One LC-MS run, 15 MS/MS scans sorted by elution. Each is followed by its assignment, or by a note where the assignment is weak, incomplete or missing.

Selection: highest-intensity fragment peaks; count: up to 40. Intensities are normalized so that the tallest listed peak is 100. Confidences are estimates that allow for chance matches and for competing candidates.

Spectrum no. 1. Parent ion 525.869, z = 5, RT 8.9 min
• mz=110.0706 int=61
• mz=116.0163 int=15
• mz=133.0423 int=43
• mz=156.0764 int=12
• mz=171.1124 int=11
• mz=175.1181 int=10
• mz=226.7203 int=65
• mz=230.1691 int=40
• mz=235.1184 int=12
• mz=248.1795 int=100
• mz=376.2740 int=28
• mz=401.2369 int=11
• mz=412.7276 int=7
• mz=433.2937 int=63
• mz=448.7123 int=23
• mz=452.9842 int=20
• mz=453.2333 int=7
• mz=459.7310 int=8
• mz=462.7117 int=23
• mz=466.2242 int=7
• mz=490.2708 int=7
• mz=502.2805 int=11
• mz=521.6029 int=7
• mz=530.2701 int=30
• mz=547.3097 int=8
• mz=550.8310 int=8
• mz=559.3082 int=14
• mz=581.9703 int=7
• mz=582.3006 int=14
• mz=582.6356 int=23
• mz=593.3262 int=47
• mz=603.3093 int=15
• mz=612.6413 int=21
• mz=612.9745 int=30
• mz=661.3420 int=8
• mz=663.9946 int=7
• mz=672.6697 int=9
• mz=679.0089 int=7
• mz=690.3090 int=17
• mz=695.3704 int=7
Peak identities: none made
Possible sequences: unknown

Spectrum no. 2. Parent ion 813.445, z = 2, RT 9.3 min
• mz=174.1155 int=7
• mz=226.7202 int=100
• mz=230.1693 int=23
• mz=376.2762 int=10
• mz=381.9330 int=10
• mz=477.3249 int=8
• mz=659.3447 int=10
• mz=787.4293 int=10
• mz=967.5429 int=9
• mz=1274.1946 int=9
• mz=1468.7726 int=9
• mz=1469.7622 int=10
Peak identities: 376.28 -> y1 +K(+229.16) | 477.32 -> y2 +T | 967.54 -> y7 | 230.17 -> intact tag
Possible sequences:
1. (+229.16)-ETAQGAAQYTK(+229.16) - strong

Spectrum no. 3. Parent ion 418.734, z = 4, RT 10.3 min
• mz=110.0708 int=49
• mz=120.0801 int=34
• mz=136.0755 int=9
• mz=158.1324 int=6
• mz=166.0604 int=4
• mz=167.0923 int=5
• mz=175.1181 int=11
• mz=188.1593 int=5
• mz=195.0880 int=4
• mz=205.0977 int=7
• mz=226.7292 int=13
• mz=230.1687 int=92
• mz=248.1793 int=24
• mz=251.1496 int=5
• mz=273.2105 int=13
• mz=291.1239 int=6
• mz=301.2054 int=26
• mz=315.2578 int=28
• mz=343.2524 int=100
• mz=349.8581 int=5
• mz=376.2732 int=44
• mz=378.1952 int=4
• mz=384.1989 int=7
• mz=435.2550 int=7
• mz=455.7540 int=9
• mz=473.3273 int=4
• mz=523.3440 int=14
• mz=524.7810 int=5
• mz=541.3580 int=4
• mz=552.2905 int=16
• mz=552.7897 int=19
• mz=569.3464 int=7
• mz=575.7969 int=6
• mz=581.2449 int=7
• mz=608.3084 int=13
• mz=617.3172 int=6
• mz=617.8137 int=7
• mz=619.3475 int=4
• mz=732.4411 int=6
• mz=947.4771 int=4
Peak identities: 376.27 -> y1 +K(+229.16) | 523.34 -> y2 +F | 552.29 -> y7(2+) | 343.25 -> b1 +(+229.16)-L | 569.35 -> b3 +PE | 315.26 -> a1 | 167.09 -> int(GH-CO) | 195.09 -> int(GH) | 110.07 -> immonium H | 120.08 -> immonium F | 230.17 -> intact tag | 552.79 -> y7(2+) M+1
Possible sequences:
1. (+229.16)-LPEGHRDDFK(+229.16) - moderate

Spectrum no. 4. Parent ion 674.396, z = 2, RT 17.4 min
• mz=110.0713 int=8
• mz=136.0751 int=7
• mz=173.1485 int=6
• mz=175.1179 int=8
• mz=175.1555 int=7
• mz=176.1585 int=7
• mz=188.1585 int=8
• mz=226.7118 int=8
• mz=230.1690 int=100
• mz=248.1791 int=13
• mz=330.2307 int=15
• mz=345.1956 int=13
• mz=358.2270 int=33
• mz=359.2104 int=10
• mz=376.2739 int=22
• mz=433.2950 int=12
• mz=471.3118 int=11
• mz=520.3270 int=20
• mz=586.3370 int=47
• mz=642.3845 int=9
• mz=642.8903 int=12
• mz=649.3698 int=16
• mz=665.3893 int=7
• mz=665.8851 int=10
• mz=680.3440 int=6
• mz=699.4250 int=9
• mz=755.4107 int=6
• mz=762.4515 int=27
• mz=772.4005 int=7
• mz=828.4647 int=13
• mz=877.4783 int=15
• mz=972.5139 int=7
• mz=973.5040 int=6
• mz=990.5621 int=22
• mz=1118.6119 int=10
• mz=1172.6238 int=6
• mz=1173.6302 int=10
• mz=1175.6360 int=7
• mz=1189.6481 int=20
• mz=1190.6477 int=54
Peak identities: 376.27 -> y1 +K(+229.16) | 433.30 -> y2 +G | 520.33 -> y3 +S | 649.37 -> y4 +E | 762.45 -> y5 +I | 877.48 -> y6 +D | 990.56 -> y7 +L | 358.23 -> b1 +(+229.16)-Q | 471.31 -> b2 +L | 586.34 -> b3 +D | 699.43 -> b4 +I | 828.46 -> b5 +E | 972.51 -> b7 +SG | 330.23 -> a1 | 665.39 -> p-H2O(2+) | 665.89 -> p-NH3(2+) | 230.17 -> intact tag | 973.50 -> b7 M+1
Possible sequences:
1. (+229.16)-QLDIESGK(+229.16) - very strong

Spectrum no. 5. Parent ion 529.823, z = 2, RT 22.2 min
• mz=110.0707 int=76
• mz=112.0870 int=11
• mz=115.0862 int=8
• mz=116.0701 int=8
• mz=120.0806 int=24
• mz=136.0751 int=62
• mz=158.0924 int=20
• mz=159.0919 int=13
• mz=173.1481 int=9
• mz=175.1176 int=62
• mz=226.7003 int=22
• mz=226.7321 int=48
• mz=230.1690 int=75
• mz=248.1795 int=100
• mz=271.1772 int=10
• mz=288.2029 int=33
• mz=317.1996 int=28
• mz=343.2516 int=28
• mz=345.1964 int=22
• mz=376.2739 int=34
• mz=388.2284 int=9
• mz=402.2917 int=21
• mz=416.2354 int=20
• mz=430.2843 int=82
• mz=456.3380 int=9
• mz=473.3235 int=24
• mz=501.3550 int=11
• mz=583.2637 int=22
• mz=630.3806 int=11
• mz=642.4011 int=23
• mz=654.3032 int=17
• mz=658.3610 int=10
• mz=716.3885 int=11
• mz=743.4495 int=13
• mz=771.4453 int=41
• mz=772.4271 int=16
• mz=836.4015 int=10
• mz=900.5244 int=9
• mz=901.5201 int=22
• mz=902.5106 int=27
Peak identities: 175.12 -> y1 +R | 288.20 -> y2 +L | 716.39 -> y6 | 343.25 -> b1 +(+229.16)-L | 456.34 -> b2 +L | 642.40 -> b4 +GE | 771.45 -> b5 +E | 158.09 -> y1-NH3 | 271.18 -> y2-NH3 | 743.45 -> a5 | 112.09 -> immonium R-NH3 | 230.17 -> intact tag
Possible sequences:
1. (+229.16)-LLGEELR - weak
2. (+229.16)-LLADEIR - very weak

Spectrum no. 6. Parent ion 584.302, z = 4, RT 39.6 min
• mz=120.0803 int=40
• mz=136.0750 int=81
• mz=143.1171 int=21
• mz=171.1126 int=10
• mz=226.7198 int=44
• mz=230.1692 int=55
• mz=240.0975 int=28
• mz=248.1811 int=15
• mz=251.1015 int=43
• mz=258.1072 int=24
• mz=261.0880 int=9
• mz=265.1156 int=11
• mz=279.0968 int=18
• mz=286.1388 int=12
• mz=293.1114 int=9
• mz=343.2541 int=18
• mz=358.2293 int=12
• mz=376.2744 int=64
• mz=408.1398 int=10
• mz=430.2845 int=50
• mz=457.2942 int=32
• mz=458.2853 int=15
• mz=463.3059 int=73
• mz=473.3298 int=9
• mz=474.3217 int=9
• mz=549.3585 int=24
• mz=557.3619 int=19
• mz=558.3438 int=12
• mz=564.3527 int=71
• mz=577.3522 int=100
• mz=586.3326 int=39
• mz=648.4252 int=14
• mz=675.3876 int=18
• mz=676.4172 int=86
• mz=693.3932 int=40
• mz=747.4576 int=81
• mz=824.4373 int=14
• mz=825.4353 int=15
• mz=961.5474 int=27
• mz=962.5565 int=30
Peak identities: 376.27 -> y1 +K(+229.16) | 463.31 -> y2 +S | 564.35 -> y3 +T | 693.39 -> y4 +E | 824.44 -> y5 +M | 343.25 -> b1 +(+229.16)-L | 430.28 -> b2 +S | 577.35 -> b3 +F | 676.42 -> b4 +V | 747.46 -> b5 +A | 961.55 -> b7 +VD | 675.39 -> y4-H2O | 549.36 -> a3 | 648.43 -> a4 | 143.12 -> int(VA-CO) | 171.11 -> int(VA) | 240.10 -> int(EQ-H2O) | 251.10 -> int(DY-CO) | 258.11 -> int(EQ) | 261.09 -> int(EM) | 265.12 -> int(YE-CO) | 279.10 -> int(DY) | 286.14 -> int(AVD) | 293.11 -> int(YE) | 408.14 -> int(DYE) | 120.08 -> immonium F | 136.08 -> immonium Y | 230.17 -> intact tag | 825.44 -> y5 M+1 | 962.56 -> b7 M+1
Possible sequences:
1. (+229.16)-LSFVAVDYEQEMETSK(+229.16) - very strong

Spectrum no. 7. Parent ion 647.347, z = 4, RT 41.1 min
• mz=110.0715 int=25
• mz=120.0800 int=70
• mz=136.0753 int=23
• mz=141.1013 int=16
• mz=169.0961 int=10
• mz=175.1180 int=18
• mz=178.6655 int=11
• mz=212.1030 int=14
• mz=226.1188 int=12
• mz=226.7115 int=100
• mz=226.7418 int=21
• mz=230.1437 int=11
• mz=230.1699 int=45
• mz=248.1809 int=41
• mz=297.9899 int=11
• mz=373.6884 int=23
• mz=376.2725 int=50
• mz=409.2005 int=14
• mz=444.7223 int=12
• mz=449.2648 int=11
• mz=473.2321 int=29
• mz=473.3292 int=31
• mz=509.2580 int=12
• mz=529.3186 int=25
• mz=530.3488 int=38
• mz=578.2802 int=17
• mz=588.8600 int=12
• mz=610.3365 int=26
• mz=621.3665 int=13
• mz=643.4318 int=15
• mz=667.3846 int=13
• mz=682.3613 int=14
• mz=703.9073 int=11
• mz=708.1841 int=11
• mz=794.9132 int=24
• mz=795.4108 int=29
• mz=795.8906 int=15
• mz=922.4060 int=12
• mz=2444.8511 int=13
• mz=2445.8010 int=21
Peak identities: 376.27 -> y1 +K(+229.16) | 473.33 -> y2 +P | 530.35 -> y3 +G | 643.43 -> y4 +L | 578.28 -> b3 +(+229.16)-NSM(+15.99) | 682.36 -> b5-CH4SO | 230.17 -> intact tag
Possible sequences:
1. (+229.16)-NSM(+15.99)PAAAGAVAAAAVADQMLGPK(+229.16) - weak

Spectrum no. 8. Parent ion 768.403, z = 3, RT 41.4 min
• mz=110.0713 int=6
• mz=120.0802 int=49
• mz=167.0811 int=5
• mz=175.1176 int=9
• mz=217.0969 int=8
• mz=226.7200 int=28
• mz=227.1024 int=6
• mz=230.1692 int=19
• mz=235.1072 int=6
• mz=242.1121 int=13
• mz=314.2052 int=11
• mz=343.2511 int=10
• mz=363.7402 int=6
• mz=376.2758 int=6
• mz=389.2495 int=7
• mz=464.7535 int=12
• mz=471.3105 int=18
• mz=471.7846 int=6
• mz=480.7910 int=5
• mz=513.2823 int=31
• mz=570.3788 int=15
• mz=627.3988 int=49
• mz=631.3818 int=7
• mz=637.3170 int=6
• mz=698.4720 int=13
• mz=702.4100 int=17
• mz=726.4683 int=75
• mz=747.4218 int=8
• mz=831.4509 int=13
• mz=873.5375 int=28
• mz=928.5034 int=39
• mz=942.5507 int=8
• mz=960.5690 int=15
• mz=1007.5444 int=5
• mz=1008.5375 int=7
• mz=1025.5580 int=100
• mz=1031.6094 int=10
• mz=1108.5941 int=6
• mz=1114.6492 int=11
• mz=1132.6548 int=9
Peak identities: none made
Possible sequences: no peptide assigned
Several fragments fit a peptide of similar m/z: (+229.16)-IQVGVFSATM(+15.99)PPEALEITR (3+, m/z 768.75): 175.12 -> y1 | 389.25 -> y3 | 471.31 -> b2 | 570.38 -> b3 | 627.40 -> b4 | 631.38 -> y5 | 702.41 -> y6 | 726.47 -> b5 | 831.45 -> y7 | 873.54 -> b6 | 928.50 -> y8 | 960.57 -> b7 | 1025.56 -> y9 | 1031.61 -> b8 | 1132.65 -> b9

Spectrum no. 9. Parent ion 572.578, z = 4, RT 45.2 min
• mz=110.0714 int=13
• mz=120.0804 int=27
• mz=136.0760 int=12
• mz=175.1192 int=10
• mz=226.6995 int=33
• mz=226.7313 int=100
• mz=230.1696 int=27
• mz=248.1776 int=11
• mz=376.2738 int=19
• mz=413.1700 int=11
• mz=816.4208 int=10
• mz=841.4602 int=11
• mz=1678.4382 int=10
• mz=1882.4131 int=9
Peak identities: none made
Possible sequences: no confident match

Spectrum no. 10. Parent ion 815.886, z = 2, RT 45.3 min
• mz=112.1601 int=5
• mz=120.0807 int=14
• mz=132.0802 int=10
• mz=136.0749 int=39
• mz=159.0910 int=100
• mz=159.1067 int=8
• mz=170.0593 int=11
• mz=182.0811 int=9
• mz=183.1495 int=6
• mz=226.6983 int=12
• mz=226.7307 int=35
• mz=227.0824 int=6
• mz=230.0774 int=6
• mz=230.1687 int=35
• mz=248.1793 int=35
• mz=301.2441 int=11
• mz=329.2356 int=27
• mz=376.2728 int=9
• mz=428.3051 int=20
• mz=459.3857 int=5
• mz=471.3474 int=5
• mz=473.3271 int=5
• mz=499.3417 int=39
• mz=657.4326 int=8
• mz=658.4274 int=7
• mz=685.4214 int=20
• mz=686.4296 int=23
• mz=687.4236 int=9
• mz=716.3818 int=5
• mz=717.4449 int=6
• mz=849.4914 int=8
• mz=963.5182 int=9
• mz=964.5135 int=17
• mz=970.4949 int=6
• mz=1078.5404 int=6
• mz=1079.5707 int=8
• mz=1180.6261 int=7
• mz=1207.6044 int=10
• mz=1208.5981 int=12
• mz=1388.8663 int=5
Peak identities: none made
Possible sequences: no confident match

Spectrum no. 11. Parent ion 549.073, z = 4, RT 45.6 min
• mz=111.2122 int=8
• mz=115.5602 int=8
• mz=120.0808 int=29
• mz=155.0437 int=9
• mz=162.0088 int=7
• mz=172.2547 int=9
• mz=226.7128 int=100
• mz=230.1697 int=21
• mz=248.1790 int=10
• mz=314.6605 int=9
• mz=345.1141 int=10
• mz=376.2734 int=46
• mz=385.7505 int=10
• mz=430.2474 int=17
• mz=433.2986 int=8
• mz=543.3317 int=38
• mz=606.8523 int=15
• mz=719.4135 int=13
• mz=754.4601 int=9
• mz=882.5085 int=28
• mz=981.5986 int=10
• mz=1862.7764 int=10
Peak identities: 376.27 -> y1 +K(+229.16) | 719.41 -> y4 +DEV | 606.85 -> y9(2+) | 430.25 -> b2 +(+229.16)-EA | 543.33 -> b3 +L | 882.51 -> b6 +PIE | 230.17 -> intact tag
Possible sequences:
1. (+229.16)-EALPIEVPPLSVDEVK(+229.16) - strong

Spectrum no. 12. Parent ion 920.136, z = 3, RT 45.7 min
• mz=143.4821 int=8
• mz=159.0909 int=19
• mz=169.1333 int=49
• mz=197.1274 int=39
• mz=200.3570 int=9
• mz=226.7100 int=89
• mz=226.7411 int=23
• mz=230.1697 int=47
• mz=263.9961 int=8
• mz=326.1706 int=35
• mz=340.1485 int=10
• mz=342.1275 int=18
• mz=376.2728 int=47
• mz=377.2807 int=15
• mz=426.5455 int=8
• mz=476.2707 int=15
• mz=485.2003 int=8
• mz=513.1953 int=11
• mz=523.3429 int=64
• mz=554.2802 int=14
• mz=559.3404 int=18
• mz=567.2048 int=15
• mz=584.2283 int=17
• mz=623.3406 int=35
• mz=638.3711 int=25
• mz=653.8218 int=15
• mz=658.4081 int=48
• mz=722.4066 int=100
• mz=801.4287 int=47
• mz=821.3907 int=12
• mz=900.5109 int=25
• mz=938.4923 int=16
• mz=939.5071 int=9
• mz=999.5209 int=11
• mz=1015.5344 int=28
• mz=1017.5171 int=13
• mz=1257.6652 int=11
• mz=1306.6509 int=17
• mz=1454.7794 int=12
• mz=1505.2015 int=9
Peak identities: 376.27 -> y1 +K(+229.16) | 523.34 -> y2 +F | 638.37 -> y3 +D | 801.43 -> y4 +Y | 900.51 -> y5 +V | 1015.53 -> y6 +D | 1257.67 -> y8 +EL | 476.27 -> b2 +(+229.16)-M(+15.99)V | 623.34 -> b3 +F | 722.41 -> b4 +V | 559.34 -> b3-CH4SO | 658.41 -> b4-CH4SO | 999.52 -> b7-CH4SO | 326.17 -> int(VPE) | 342.13 -> int(PED) | 513.20 -> int(PEDGN) | 554.28 -> int(PVELD) | 584.23 -> int(PEDGNA) | 230.17 -> intact tag | 377.28 -> y1 M+1
Possible sequences:
1. (+229.16)-M(+15.99)VFVPEDGNAPVELDVYDFK(+229.16) - very strong

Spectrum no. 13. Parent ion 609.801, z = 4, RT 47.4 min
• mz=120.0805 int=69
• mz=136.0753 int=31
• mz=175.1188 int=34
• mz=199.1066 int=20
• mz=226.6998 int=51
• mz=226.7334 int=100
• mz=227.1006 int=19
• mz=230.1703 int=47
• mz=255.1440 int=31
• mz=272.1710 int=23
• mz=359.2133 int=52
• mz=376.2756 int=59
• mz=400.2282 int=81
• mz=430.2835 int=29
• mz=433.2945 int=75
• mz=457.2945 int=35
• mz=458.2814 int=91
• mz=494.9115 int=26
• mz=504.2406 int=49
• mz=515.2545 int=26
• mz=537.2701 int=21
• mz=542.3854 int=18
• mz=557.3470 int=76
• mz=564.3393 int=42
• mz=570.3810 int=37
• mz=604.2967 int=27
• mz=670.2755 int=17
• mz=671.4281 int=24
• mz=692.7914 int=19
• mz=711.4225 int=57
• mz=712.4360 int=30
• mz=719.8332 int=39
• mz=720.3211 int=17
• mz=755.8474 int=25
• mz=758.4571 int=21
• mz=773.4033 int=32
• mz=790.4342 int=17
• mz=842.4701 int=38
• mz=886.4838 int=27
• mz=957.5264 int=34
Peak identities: none made
Possible sequences: unassigned

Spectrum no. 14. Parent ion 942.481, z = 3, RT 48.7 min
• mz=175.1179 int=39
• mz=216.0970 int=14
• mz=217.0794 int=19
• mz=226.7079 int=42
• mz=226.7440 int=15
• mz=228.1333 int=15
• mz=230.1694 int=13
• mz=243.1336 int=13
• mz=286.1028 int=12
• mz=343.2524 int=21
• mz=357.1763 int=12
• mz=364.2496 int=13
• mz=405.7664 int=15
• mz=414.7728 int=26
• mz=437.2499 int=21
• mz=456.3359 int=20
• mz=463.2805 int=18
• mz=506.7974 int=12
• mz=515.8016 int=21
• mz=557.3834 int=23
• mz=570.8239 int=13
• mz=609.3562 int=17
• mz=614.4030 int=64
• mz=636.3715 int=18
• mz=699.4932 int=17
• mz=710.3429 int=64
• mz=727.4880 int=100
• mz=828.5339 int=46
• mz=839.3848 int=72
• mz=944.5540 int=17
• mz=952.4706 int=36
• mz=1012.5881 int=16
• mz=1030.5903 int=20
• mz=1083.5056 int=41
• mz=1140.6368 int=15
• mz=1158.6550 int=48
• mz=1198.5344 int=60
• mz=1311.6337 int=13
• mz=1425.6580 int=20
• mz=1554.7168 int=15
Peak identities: 175.12 -> y1 +R | 437.25 -> y3 +YV | 710.34 -> y6 +GSE | 839.38 -> y7 +E | 952.47 -> y8 +I | 1083.51 -> y9 +M | 1198.53 -> y10 +D | 1425.66 -> y12 +NL | 343.25 -> b1 +(+229.16)-I | 456.34 -> b2 +L | 557.38 -> b3 +T | 614.40 -> b4 +G | 727.49 -> b5 +L | 828.53 -> b6 +T | 1030.59 -> b8 +DS | 1158.66 -> b9 +Q | 1012.59 -> b8-H2O | 1140.64 -> b9-H2O | 699.49 -> a5 | 216.10 -> int(SQ) | 217.08 -> int(TD) | 228.13 -> int(NL) | 243.13 -> int(LE) | 357.18 -> int(LEN) | 230.17 -> intact tag
Possible sequences:
1. (+229.16)-ILTGLTDSQLENLDMIEGSEYVR - very strong

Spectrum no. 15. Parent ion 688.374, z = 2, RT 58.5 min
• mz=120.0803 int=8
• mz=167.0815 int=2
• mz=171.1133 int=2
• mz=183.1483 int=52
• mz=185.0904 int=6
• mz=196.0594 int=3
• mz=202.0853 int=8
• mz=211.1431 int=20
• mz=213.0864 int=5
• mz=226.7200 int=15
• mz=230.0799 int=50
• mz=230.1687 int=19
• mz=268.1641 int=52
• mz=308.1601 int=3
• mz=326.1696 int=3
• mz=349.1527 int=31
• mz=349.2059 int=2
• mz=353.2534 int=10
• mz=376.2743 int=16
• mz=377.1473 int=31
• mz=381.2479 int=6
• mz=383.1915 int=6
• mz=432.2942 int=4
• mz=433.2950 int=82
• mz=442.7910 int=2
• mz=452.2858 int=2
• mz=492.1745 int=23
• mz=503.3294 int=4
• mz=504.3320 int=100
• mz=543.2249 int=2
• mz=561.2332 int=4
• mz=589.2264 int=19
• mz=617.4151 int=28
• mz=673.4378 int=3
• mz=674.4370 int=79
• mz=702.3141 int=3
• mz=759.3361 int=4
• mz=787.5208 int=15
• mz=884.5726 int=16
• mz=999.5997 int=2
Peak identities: 376.27 -> y1 +K(+229.16) | 617.42 -> y4 +AGL | 674.44 -> y5 +G | 787.52 -> y6 +I | 702.31 -> b5 | 759.34 -> b6 +G | 230.17 -> intact tag
Possible sequences:
1. (+42.01)-M(+15.99)ERNIGAGLK(+229.16) - weak

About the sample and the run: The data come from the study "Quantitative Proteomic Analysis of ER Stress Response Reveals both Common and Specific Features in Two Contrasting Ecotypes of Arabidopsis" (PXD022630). The specimen is from Arabidopsis thaliana. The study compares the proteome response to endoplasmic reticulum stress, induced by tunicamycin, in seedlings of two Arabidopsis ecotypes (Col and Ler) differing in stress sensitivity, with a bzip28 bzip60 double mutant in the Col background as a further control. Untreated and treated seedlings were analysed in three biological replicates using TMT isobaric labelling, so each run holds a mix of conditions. The protease used was trypsin. Note that the data were acquired on Q Exactive with HCD fragmentation.